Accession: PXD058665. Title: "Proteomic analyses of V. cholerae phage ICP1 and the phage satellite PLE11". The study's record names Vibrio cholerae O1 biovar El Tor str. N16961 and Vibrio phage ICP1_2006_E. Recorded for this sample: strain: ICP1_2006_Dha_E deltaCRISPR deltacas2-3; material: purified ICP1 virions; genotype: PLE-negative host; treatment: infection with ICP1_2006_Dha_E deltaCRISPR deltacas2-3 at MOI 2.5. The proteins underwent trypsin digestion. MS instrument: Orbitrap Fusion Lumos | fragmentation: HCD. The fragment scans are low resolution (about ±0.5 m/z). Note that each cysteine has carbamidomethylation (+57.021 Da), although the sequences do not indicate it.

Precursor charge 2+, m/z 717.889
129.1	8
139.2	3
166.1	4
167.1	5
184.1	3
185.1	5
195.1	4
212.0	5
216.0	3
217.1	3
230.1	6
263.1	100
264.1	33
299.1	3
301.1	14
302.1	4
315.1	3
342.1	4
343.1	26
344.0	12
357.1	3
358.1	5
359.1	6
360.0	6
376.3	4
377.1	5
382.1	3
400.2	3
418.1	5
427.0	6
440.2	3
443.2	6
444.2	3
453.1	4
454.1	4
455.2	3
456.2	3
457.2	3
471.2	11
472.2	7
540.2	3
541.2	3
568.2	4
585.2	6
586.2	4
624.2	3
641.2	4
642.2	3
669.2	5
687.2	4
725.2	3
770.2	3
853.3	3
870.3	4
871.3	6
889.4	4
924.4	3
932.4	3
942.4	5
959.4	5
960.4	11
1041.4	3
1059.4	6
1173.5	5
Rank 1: KTGAINTTTAVNPF, almost certain, 99%
Calculated monoisotopic mass: 1433.7514 Da
Bonds covered: 8 of 13
From protein: Putative major head protein (ORF122, F1D1E5)
Precursor neutral mass: 1433.763 Da
Peptide ends: one end was not made by the enzyme
What each peak is: 166.1 (y1), 263.1 (y2), 377.1 (y3), 230.1 (b2), 358.1 (b4), 471.2 (b5), 585.2 (b6), 959.4 (b10), 359.1 (y3-H2O), 1059.4 (y10-H2O), 212.0 (b2-H2O), 453.1 (b5-H2O), 568.2 (b6-NH3), 669.2 (b7-NH3), 770.2 (b8-NH3), 871.3 (b9-NH3), 942.4 (b10-NH3), 1041.4 (b11-NH3), 443.2 (a5)